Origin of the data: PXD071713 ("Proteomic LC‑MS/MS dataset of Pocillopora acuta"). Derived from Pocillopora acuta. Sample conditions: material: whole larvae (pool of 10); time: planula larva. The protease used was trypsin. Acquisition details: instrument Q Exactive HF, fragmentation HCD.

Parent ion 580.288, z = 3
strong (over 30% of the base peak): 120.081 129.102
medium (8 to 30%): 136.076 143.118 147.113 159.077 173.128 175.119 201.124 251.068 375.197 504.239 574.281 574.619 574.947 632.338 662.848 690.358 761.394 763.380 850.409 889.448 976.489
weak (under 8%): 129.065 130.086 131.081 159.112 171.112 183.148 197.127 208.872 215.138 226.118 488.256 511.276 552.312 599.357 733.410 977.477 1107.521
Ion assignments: imm F 120.081 | y5 632.338 | y4 504.239 | y1 175.119 | b7 761.394 | y7 850.409 | p-17^3+ 574.619 | y6 763.380 | b8 889.448 | b9 976.489 | y3 375.197 | b2 159.077 | p-18^3+ 574.281 | b6 690.358 | a2 131.081 | b10 1107.521
Candidates: {"SALRDFAQSMKEAER": "99%"}
Modified residues: none
Chemical formula: C72H119N23O25S
Intensity explained: 45%